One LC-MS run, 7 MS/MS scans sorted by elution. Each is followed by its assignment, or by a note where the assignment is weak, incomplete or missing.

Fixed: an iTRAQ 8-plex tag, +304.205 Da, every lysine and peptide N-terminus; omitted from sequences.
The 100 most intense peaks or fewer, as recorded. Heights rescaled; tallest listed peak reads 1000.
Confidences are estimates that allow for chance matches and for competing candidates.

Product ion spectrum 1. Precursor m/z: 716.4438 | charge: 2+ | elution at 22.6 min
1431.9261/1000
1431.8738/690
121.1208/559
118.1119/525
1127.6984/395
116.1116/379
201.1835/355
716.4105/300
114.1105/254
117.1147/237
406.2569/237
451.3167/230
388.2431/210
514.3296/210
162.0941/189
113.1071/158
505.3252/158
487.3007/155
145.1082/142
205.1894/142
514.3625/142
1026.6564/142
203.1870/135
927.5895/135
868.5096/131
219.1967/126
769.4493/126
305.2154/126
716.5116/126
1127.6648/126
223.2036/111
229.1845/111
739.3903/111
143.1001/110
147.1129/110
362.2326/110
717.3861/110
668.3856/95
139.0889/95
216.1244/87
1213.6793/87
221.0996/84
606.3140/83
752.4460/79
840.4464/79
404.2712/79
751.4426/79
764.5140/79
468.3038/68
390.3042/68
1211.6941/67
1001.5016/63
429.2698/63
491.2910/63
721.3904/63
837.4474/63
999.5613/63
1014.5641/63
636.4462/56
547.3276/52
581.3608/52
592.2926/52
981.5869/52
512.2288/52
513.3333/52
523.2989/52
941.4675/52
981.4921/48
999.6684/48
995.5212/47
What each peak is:
* 451.32 = y1 +K
* 764.51 = y4 +TVL
* 927.59 = y5 +Y
* 1026.66 = y6 +V
* 406.26 = b1 +T
* 505.33 = b2 +V
* 668.39 = b3 +Y
* 769.45 = b4 +T
* 868.51 = b5 +V
* 981.59 = b6 +L
* 751.44 = b4-18
* 305.22 = tag ion
* 113.11 = reporter ion
* 114.11 = reporter ion
* 116.11 = reporter ion
* 117.11 = reporter ion
* 118.11 = reporter ion
* 121.12 = reporter ion
Putative peptide: TVYTVLK
Match probability: 90%

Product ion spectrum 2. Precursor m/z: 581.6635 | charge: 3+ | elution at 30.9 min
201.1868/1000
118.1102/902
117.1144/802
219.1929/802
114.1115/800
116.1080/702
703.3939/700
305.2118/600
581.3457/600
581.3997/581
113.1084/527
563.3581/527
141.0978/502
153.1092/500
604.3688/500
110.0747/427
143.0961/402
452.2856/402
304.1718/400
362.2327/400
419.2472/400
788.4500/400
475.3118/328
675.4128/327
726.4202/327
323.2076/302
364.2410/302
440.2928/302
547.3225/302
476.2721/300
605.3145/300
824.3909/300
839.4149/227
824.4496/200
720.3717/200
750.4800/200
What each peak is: nothing assigned
Putative peptide: no reliable match

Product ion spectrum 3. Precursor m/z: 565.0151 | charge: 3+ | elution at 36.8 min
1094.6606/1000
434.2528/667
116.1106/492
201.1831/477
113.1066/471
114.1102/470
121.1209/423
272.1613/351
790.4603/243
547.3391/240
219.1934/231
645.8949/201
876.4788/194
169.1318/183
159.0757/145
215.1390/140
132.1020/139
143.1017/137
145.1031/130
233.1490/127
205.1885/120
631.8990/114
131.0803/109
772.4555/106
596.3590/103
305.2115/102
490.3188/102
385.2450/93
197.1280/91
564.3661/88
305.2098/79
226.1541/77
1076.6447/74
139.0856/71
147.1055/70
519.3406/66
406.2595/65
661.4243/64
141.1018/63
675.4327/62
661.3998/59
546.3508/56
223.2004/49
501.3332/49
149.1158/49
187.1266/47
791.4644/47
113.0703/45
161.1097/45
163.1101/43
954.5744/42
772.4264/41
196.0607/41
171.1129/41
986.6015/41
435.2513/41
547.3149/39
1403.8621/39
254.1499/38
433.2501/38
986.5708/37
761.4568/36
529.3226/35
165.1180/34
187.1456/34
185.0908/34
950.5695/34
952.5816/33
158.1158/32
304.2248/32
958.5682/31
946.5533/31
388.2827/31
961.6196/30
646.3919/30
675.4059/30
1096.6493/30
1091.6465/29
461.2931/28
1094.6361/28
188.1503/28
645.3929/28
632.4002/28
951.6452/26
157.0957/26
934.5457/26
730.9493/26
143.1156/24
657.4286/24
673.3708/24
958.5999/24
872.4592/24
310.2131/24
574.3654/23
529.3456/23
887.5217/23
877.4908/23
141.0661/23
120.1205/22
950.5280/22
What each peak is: nothing assigned
Putative peptide: no reliable match

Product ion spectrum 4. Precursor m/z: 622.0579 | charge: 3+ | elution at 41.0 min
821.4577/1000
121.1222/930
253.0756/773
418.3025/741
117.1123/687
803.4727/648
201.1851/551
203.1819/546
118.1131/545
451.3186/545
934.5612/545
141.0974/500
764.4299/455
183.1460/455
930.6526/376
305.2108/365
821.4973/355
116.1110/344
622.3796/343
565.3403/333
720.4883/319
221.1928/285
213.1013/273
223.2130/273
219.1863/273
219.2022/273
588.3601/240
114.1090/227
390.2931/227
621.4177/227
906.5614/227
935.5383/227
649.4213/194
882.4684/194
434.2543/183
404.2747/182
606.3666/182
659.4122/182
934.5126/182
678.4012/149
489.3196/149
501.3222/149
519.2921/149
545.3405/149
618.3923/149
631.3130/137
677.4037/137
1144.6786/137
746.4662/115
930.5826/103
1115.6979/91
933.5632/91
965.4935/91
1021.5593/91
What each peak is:
* 451.32 = y1 +K
* 720.49 = y4 +VGI
* 930.65 = y6 +PI
* 418.30 = b1 +L
* 606.37 = b3 +TS
* 677.40 = b4 +A
* 764.43 = b5 +S
* 821.46 = b6 +G
* 934.56 = b7 +L
* 1144.68 = b9 +PI
* 501.32 = b2-18
* 588.36 = b3-18
* 659.41 = b4-18
* 803.47 = b6-18
* 390.29 = a1
* 649.42 = a4
* 906.56 = a7
* 305.21 = tag ion
* 114.11 = reporter ion
* 116.11 = reporter ion
* 117.11 = reporter ion
* 118.11 = reporter ion
* 121.12 = reporter ion
Putative peptide: LTSASGLPIVGIK
Match probability: 90%

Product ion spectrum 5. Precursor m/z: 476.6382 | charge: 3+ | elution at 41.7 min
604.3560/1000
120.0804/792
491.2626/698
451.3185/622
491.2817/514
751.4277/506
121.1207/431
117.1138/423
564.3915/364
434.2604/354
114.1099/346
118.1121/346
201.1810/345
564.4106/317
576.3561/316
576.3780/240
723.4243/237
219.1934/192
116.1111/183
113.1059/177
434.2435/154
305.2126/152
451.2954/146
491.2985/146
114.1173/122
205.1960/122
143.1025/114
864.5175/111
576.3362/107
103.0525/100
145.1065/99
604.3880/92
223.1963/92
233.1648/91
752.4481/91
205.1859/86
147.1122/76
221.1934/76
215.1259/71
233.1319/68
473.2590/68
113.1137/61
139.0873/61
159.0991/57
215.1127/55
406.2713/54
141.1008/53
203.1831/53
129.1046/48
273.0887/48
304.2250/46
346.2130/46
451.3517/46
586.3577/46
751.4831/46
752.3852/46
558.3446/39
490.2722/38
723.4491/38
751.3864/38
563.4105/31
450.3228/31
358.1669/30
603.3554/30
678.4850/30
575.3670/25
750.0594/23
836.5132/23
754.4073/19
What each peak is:
* 451.32 = y1 +K
* 564.41 = y2 +L
* 434.26 = b1 +E
* 491.28 = b2 +G
* 604.36 = b3 +L
* 751.43 = b4 +F
* 864.52 = b5 +L
* 473.26 = b2-18
* 586.36 = b3-18
* 406.27 = a1
* 576.36 = a3
* 836.51 = a5
* 305.21 = tag ion
* 113.11 = reporter ion
* 113.11 = reporter ion
* 114.11 = reporter ion
* 114.12 = reporter ion
* 116.11 = reporter ion
* 117.11 = reporter ion
* 118.11 = reporter ion
* 121.12 = reporter ion
Putative peptide: EGLFLLK
Match probability: 90%

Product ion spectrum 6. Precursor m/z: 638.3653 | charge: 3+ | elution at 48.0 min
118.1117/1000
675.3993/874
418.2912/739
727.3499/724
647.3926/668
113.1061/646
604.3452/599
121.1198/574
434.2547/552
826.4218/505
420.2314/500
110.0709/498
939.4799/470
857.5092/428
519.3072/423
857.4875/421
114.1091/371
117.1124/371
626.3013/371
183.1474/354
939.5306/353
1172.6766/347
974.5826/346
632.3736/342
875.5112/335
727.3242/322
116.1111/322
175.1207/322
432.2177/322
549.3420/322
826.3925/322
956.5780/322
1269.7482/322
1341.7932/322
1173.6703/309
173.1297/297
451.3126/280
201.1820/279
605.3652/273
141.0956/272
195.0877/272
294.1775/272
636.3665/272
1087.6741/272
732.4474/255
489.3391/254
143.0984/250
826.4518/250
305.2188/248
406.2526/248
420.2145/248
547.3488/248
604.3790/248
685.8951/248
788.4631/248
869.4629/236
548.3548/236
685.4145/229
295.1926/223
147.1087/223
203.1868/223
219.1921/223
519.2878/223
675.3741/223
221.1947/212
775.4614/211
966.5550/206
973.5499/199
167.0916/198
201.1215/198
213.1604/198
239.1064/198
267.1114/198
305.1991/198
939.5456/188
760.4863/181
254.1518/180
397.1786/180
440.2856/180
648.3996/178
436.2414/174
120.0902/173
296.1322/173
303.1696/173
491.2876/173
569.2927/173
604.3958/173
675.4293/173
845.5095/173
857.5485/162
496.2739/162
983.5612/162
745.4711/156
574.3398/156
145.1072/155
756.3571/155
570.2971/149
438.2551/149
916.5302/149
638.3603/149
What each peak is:
* 175.12 = y1 +R
* 303.17 = y3 +AG
* 432.22 = y4 +E
* 569.29 = y5 +H
* 626.30 = y6 +G
* 727.35 = y7 +T
* 826.42 = y8 +V
* 939.48 = y9 +L
* 434.25 = b1 +E
* 547.35 = b2 +L
* 604.35 = b3 +G
* 675.40 = b4 +A
* 788.46 = b5 +L
* 875.51 = b6 +S
* 974.58 = b7 +V
* 1087.67 = b8 +L
* 675.37 = y14-17^2
* 857.51 = b6-18
* 956.58 = b7-18
* 1269.75 = b10-18
* 732.45 = b12-18^2
* 406.25 = a1
* 760.49 = a5
* 632.37 = p-18^3
* 638.36 = p^3
* 296.13 = int. TGH
* 110.07 = imm H
* 113.11 = reporter ion
* 114.11 = reporter ion
* 116.11 = reporter ion
* 117.11 = reporter ion
* 118.11 = reporter ion
* 121.12 = reporter ion
Putative peptide: ELGALSVLVTGHEAGR
Match probability: 99%
Looks chimeric with: DVLIGHGAAMLLIER (3+), giving b2 519.31, b4 745.47, y8 916.53, b6 939.55, y9 973.55

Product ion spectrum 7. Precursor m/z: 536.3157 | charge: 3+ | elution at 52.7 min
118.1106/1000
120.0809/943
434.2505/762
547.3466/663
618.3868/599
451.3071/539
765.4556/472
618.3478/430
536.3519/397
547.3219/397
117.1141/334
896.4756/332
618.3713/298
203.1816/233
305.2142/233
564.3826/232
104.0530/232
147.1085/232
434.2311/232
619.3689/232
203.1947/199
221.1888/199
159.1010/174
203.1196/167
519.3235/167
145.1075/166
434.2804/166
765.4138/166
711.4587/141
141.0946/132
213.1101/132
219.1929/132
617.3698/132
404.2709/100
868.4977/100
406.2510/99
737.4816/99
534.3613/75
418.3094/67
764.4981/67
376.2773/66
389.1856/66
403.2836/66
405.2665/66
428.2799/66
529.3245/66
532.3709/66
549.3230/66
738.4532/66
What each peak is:
* 451.31 = y1 +K
* 564.38 = y2 +L
* 711.46 = y3 +F
* 434.25 = b1 +E
* 547.35 = b2 +L
* 618.37 = b3 +A
* 765.46 = b4 +F
* 896.48 = b5 +M
* 434.28 = y1-17
* 529.32 = b2-18
* 406.25 = a1
* 519.32 = a2
* 104.05 = imm M
* 305.21 = tag ion
* 117.11 = reporter ion
* 118.11 = reporter ion
* 619.37 = b3 M+1
Putative peptide: ELAFMFLK
Match probability: 95%

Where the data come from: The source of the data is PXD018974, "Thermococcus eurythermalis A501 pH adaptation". Sample source (organism): Thermococcus eurythermalis. The proteome of the piezophilic hyperthermophilic archaeon Thermococcus eurythermalis A501 was profiled to study cross-stress adaptation. This dataset covers pH adaptation: cells grown at low pH (pH 4) or high pH (pH 9), compared with optimal conditions (85°C, pH 7, 2.3% NaCl), with four replicate cultures per condition quantified by 8-plex iTRAQ. Sample details: strain: A501; material: cells; medium: Thermococcales rich medium; time: mid-exponential phase; mixed conditions: pH 4, pH 7 (control), pH 9; genome: CP008887-CP008888. Protein digestion was performed with trypsin. The instrument used was TripleTOF 5600.